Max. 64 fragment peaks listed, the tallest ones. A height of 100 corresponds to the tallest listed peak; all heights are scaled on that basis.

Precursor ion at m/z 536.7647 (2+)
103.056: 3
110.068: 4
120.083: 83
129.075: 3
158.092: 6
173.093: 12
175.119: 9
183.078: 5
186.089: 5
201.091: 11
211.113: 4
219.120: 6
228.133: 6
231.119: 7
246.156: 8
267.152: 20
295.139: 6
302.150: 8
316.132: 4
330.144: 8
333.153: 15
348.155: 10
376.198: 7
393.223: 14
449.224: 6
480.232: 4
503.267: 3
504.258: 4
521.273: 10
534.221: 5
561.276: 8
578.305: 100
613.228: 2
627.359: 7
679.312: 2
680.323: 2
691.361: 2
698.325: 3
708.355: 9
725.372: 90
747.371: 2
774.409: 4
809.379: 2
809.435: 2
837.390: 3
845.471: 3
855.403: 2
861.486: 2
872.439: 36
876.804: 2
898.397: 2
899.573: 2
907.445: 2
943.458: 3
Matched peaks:
y1+: 175.12
y2+: 246.16
y3+: 393.22
y5+: 578.31
y6+: 725.37
y7+: 872.44
b3+: 348.16
b8+: 898.40
y1-NH3+: 158.09
y3-NH3+: 376.20
y4-NH3+: 504.26
y5-NH3+: 561.28
y7-NH3+: 855.40
b2-H2O+: 183.08
b3-H2O+: 330.14
a2+: 173.09
int GQ: 186.09
int FGQ: 333.15
immonium F: 120.08
Plausible peptides:
- EAFFGQFAR (prob. 0.99)
Modifications: none
Monoisotopic mass: 1071.5138 Da
Intensity explained: 72%
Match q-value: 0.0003
Residues the ladder does not order: E1-A2, G5-Q6

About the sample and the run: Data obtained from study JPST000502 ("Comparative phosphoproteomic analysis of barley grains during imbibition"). Digestion protease: trypsin. Which instrument? TripleTOF 5600.